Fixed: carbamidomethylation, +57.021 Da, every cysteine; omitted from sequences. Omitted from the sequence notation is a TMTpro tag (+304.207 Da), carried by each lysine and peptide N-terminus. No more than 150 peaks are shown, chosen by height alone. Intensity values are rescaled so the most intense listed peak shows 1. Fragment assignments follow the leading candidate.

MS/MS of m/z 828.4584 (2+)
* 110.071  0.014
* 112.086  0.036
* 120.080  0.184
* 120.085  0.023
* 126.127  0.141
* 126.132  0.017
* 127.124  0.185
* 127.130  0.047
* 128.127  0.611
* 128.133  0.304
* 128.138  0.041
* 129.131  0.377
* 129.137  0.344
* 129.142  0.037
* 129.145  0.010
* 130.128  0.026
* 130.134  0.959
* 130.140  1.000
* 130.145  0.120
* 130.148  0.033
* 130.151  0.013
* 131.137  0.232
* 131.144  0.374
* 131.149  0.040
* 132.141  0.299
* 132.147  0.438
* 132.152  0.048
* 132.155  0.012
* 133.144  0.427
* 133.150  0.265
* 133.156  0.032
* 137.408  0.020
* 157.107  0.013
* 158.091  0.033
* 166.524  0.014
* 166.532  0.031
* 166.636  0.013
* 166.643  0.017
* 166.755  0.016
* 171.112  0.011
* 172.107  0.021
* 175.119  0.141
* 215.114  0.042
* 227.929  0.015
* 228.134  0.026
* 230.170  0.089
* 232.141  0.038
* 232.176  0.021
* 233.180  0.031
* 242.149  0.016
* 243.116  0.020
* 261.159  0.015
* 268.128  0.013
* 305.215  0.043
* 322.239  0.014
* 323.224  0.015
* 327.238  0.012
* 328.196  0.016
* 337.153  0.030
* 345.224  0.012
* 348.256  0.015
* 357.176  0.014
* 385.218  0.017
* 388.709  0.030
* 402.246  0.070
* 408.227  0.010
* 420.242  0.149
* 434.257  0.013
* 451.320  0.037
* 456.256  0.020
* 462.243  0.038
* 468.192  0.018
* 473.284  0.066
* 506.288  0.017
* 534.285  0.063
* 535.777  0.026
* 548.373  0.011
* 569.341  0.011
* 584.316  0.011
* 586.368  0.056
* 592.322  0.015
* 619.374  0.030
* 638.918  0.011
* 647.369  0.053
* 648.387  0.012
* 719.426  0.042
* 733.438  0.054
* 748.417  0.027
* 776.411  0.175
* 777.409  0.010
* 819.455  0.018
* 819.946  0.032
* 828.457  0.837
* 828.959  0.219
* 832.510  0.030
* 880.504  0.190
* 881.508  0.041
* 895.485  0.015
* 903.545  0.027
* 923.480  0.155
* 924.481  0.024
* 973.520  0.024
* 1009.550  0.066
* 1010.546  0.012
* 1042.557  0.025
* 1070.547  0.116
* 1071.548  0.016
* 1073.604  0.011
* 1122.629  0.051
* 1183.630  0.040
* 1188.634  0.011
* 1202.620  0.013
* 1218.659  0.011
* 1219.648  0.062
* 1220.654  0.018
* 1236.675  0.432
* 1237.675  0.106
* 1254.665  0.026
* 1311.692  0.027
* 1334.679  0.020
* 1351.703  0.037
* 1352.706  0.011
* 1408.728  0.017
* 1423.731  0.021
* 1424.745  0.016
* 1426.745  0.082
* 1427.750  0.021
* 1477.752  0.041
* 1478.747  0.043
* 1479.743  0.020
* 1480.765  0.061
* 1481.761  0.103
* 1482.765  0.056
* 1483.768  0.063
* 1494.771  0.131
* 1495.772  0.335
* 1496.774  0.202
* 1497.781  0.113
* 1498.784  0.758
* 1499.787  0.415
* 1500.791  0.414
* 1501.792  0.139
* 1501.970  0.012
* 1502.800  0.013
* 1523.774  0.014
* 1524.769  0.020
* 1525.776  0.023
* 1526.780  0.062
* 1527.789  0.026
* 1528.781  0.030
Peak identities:
112.086  immonium R-NH3
120.080  immonium F
126.127  tag reporter
126.132  tag reporter
127.124  tag reporter
127.130  tag reporter
128.127  tag reporter
128.133  tag reporter
128.138  tag reporter
129.131  tag reporter
129.137  tag reporter
129.142  tag reporter
129.145  tag reporter
130.128  tag reporter
130.134  tag reporter
130.140  tag reporter
130.145  tag reporter
130.148  tag reporter
131.137  tag reporter
131.144  tag reporter
131.149  tag reporter
132.141  tag reporter
132.147  tag reporter
132.152  tag reporter
132.155  tag reporter
133.144  tag reporter
133.150  tag reporter
133.156  tag reporter
157.107  y1-H2O+
158.091  y1-NH3+
171.112  GI internal
175.119  y1+
215.114  y2-NH3+
228.134  NL internal
232.141  y2+
242.149  LAG internal
261.159  FL internal
305.215  tag ion
328.196  y3-NH3+
345.224  y3+
357.176  NLE internal
385.218  y4-NH3+
402.246  y4+
408.227  FFL internal
420.242  b1+
456.256  y5-NH3+
473.284  y5+
506.288  a2+
534.285  b2+
569.341  y6-NH3+
586.368  y6+
619.374  a3+
647.369  b3+
733.438  y7+
748.417  a4+
776.411  b4+
777.409  b4+ isotope
819.455  precursor-H2O++
819.946  precursor-NH3++
828.457  precursor++
828.959  precursor++ isotope
880.504  y8+
881.508  y8+ isotope
895.485  a5+
923.480  b5+
924.481  b5+ isotope
1009.550  y9+
1010.546  y9+ isotope
1042.557  a6+
1070.547  b6+
1071.548  b6+ isotope
1122.629  y10+
1183.630  b7+
1218.659  y11-H2O+
1219.648  y11-NH3+
1220.654  y11-NH3+ isotope
1236.675  y11+
1237.675  y11+ isotope
1254.665  b8+
1311.692  b9+
Rank 1: DNLEFFLAGIGR
Chance of being right: 0.99
Error: +1.1 ppm
Intensity explained: 71%
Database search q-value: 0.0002
Protein match: Fatty acid synthase (FASN, P49327)
Location: 791-802
Protein's organism: Homo sapiens

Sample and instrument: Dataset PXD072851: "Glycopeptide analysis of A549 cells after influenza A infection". Cells lysed in strong lysis buffer, trypsin digestion, TMT labelling, glycopeptide enrichment with phenylboronic acid beads (glyco proteome), off-line pre-fractionation, nano-LC-MS/MS on Orbitrap (Q Exactive Plus / Exploris 480). Sample details: organism: Homo sapiens; influenza A virus; strain: A549; material: cells; fraction: F14. Digestion of the proteins employed trypsin. Fragmented using HCD.